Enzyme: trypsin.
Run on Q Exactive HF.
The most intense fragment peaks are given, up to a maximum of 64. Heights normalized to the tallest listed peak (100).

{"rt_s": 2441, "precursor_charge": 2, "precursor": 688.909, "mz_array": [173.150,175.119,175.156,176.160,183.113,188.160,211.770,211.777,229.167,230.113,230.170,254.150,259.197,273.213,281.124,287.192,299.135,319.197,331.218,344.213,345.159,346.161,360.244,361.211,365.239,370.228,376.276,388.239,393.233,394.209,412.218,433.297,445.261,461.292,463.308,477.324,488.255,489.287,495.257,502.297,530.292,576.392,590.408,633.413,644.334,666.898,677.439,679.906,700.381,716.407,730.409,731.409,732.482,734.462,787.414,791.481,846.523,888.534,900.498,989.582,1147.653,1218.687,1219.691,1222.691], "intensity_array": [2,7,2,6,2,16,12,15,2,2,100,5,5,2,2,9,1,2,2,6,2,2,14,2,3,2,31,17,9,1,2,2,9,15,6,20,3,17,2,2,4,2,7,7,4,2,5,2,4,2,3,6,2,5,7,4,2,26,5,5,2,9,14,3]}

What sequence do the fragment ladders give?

For the precursor at m/z 688.909 in charge state 2+, the neutral mass is 1375.803 Da.

y ladder, read from the C-terminal end, beginning with water plus a proton (19.018):
y1 376.276: +357.258 = K(+229.16)
y2 477.324: +101.048 = T
y3 590.408: +113.084 = L/I
y4 677.439: +87.031 = S
y5 734.462: +57.023 = G
y6 791.481: +57.019 = G
y7 888.534: +97.053 = P
y8 989.582: +101.048 = T
Last y -> MH+ (whole peptide): 387.23 = a gap that may be A + S, or G + T, after taking off the terminal +229.16 (this step gives no order)

b ions, from the N-terminus, starting at a proton (1.007):
b1 287.192: +286.185 = G with the terminal +229.16
b2 388.239: +101.047 = T
b3 489.287: +101.048 = T
b(n) 700.381: +211.094 = a gap that may be N + P (this step gives no order)
b(n) 787.414: +87.033 = S
b(n) 900.498: +113.084 = L/I
Last b ion to whole peptide (MH+, less water): 458.30 = a gap that may be K(+229.16) + T (this step gives no order)

Peptide match (tmt)-GTTPGGSITK(tmt); calc. mass 1375.808 Da. Note that the steps do not separate L from I.

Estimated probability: 0.99
Peak labels:
| m/z | ion |
|---|---|
| 230.170 | whole tag |
| 259.197 | a1 |
| 287.192 | b1 |
| 299.135 | internal-PGGS |
| 360.244 | a2 |
| 370.228 | b2-H2O |
| 376.276 | y1 |
| 388.239 | b2 |
| 412.218 | internal-PGGSI |
| 461.292 | a3 |
| 477.324 | y2 |
| 489.287 | b3 |
| 590.408 | y3 |
| 677.439 | y4 |
| 679.906 | parent-H2O²⁺ |
| 700.381 | b6 |
| 734.462 | y5 |
| 787.414 | b7 |
| 791.481 | y6 |
| 888.534 | y7 |
| 900.498 | b8 |
| 989.582 | y8 |